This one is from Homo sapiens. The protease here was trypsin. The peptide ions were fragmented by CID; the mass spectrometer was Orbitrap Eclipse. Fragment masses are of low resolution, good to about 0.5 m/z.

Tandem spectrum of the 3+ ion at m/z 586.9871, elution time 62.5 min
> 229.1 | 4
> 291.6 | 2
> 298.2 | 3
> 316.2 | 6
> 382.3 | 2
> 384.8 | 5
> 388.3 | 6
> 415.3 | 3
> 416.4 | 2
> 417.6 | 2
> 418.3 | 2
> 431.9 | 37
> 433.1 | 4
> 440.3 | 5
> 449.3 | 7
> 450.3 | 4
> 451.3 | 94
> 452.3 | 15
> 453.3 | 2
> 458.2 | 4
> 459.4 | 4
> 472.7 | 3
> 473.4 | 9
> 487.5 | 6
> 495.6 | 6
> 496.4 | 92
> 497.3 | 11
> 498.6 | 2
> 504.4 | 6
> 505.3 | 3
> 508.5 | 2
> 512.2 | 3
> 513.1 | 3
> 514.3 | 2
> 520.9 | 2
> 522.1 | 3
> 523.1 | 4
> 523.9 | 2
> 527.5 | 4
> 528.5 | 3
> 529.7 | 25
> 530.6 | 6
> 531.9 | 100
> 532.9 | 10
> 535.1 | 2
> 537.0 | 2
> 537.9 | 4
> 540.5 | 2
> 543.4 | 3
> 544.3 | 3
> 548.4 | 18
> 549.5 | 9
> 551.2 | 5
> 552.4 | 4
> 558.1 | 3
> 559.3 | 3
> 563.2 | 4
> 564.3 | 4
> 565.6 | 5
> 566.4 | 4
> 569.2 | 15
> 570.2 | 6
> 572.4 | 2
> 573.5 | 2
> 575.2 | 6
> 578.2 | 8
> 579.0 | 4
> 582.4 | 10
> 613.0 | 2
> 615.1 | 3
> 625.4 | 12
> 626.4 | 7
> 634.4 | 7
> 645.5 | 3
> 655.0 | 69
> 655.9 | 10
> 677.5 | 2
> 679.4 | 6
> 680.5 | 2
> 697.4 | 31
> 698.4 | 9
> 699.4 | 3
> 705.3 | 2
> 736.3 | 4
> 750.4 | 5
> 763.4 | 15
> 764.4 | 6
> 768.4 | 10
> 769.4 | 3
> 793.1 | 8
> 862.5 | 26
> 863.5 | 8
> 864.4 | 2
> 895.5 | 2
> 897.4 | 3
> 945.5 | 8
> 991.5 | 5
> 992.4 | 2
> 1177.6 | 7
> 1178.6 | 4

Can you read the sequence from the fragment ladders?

Neutral mass 1757.939 Da (precursor m/z 586.9871, 3+).

y fragments, read from the C-terminus, starting with one water and one proton (19.018):
y1 451.3: +432.3 = K(+304.21)
y2 582.4: +131.1 = M
y3 697.4: +115.0 = D
y4 768.4: +71.0 = A
y5 897.4: +129.0 = E
Subtracting the last y ion from MH+: 861.5 = residues left unassigned

b ladder, starting at 1.007 for a proton, read from the N-terminus:
b? 634.4: +633.4 = residues left unassigned
b? 763.4: +129.0 = E
b? 862.5: +99.1 = V
b? 991.5: +129.0 = E
b? 1177.6: +186.1 = possibly W, or A + D, or E + G, or S + V (order not shown)
The last b ion falls 563.3 short of MH+ minus water, which corresponds to possibly K(+304.21) + M (order not shown)

Together the steps give <633.4>EVEADMK[TMTpro], with each open stretch written as its mass.

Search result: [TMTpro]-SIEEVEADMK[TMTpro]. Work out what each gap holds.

633.4 Da is [TMTpro]-SIE, whose residues add up to 633.366.
Peptide mass: 1757.937 Da (calculated).

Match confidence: 0.99
Marked peaks: 451.3 y1; 582.4 y2; 697.4 y3; 768.4 y4; 897.4 y5; 449.3 y5^2+; 634.4 b3; 763.4 b4; 862.5 b5; 431.9 b5^2+; 991.5 b6; 496.4 b6^2+; 531.9 b7^2+; 1177.6 b8; 655.0 b9^2+; 564.3 y2-H2O; 679.4 y3-H2O; 750.4 y4-H2O; 452.3 y1 M+1; 680.5 y3-H2O M+1; 698.4 y3 M+1; 764.4 b4 M+1; 769.4 y4 M+1; 863.5 b5 M+1; 992.4 b6 M+1; 1178.6 b8 M+1